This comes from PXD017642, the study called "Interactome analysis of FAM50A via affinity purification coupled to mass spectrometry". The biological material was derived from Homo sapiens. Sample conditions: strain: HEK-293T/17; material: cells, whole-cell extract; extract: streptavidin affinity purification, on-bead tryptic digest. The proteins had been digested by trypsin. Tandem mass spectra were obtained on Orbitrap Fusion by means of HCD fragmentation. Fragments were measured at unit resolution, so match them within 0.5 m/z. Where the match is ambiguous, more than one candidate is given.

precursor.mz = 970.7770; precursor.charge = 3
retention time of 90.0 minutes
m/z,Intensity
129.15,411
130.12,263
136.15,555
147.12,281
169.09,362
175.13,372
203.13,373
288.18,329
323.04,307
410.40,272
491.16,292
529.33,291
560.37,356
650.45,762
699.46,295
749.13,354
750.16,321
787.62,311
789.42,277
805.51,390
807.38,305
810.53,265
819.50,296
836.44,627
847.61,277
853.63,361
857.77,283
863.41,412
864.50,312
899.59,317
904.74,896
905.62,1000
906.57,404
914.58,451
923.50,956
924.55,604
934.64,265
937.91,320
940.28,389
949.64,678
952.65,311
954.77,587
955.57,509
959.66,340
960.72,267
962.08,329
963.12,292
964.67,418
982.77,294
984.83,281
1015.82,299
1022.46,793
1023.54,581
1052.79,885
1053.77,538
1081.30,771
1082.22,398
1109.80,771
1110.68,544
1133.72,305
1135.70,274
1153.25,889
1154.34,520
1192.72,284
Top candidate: DSCQGDSGGPVVCSGKLQGIVSWGSGCAQK
ID confidence: probable, 90%
Protein match: Serine protease 1 (PRSS1, P00760)
Position in protein: 194-223
Taxon: Bos taurus
Neutral mass: 2909.309 Da
Ions assigned: 129.15 y1-H2O | 147.12 y1 | 175.13 a2 | 203.13 b2 | 491.16 b5 | 650.45 y7 | 789.42 b9-H2O | 807.38 b9 | 819.50 y8-NH3 | 836.44 y8 | 853.63 y17 2+ | 923.50 y9 | 924.55 y9 isotope | 954.77 y19 2+ | 1022.46 y10 | 1023.54 y10 isotope | 1052.79 y21 2+ | 1081.30 y22 2+ | 1109.80 y23 2+ | 1135.70 y11 | 1153.25 y24 2+ | 1192.72 y12